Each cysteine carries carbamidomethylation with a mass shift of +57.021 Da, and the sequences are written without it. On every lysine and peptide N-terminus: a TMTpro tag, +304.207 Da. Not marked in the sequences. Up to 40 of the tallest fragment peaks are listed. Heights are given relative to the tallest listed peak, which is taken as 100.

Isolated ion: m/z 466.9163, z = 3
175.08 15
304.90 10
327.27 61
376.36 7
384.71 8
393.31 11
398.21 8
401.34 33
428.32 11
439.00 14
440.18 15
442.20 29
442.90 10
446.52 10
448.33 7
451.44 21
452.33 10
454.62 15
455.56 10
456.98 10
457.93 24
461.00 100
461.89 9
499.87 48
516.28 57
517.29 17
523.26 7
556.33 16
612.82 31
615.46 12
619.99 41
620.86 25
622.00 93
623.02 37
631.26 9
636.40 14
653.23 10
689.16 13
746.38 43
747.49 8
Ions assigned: [(175.08, "y_1"), (401.34, "y_3"), (516.28, "y_4"), (653.23, "y_5"), (327.27, "y_5++"), (384.71, "y_6++"), (631.26, "b_2"), (746.38, "b_3"), (442.20, "b_4++"), (499.87, "b_5++"), (556.33, "b_6++"), (612.82, "b_7++"), (440.18, "a_1"), (461.00, "p-H2O+++"), (517.29, "y_4 iso1"), (747.49, "b_3 iso1")]
Interpretation: YYDHDLLR (0.99)
Modified residues: only the fixed ones
Calculated mass: 1397.7264 Da
Protein: Solute carrier organic anion transporter family member 2B1 (Slco2b1, Q8BXB6)
Protein's organism: Mus musculus
Residues whose order the peaks leave open: Y1-Y2

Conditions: The biological material was derived from Mus musculus. Experimental condition: material: liver; mixed channels: liver from 8 mouse strains (129S1/SvImJ, A/J, C57BL/6J, CAST/EiJ, NOD/ShiLtJ, NZO/HlLtJ, PWK/PhJ, WSB/EiJ). Enzyme: trypsin. The spectra come from Orbitrap Eclipse, and fragmentation was by CID. Expect fragment mass errors of up to 0.5 m/z.